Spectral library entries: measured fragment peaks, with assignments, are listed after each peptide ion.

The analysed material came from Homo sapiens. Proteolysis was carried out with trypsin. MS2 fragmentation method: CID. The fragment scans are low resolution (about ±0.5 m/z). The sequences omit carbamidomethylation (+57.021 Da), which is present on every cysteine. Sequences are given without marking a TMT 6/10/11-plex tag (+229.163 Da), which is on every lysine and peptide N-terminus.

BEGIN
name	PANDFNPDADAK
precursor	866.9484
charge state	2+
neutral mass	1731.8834
1578.91 ... 0.11
1577.81 ... 0.19
1576.88 ... 0.07
1575.79 ... 0.15
1574.74 ... 0.10
1503.83 ... 0.13
1375.72 ... 0.14
1357.55 ... 0.07 "b11"
1287.55 ... 0.19 "b10 isotope"
1286.53 ... 0.63 "b10"
1107.57 ... 0.13 "y8 isotope"
1106.48 ... 0.52 "y8"
1100.60 ... 0.67 "b8"
1060.58 ... 0.09
959.35 ... 0.11 "y7"
889.37 ... 0.09 "b6 isotope"
888.32 ... 0.27 "b6"
858.18 ... 0.50 "parent-H2O++"
849.37 ... 0.56
846.20 ... 0.07
845.13 ... 0.38
834.58 ... 0.08
803.23 ... 0.23
801.04 ... 0.21
774.23 ... 0.11 "b5"
687.85 ... 0.08
673.15 ... 0.12
659.30 ... 0.12 "y10-H2O++"
633.38 ... 0.66 "y4"
628.24 ... 0.08 "b4 isotope"
627.29 ... 0.67 "b4"
572.09 ... 0.08
560.24 ... 0.09
559.11 ... 0.08
512.24 ... 0.10 "b3"
448.28 ... 0.09 "y2 isotope"
447.22 ... 1.00 "y2"
398.19 ... 0.08 "b2"
377.20 ... 0.07
376.22 ... 0.17 "y1"
END
Certainty: 0.99

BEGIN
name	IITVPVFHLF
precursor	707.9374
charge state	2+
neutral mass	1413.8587
999.77 ... 0.60 "b7"
983.24 ... 0.03
853.54 ... 0.03 "b6 isotope"
852.61 ... 0.18 "b6"
851.96 ... 0.03
759.24 ... 0.11 "y6"
698.94 ... 0.15 "parent-H2O++"
695.98 ... 0.04
694.24 ... 0.03
693.59 ... 0.03
691.38 ... 0.06
690.24 ... 0.19
685.20 ... 0.03
678.12 ... 0.04
672.45 ... 0.03
669.12 ... 0.03
657.68 ... 0.03
656.37 ... 0.27 "b4"
638.39 ... 0.07 "b4-H2O"
634.07 ... 0.03
628.17 ... 0.03
625.35 ... 0.82 "b9++"
611.30 ... 0.11
594.06 ... 0.04
583.20 ... 0.07
577.33 ... 0.03
571.52 ... 0.03
568.87 ... 1.00 "b8++"
565.17 ... 0.04
563.23 ... 0.08 "y4"
557.26 ... 0.05 "b3"
554.84 ... 0.12
489.30 ... 0.03
456.28 ... 0.03 "b2"
416.26 ... 0.11 "y3"
377.12 ... 0.04
376.24 ... 0.08
343.27 ... 0.03 "b1"
285.24 ... 0.04
251.11 ... 0.05
END
Certainty: 0.99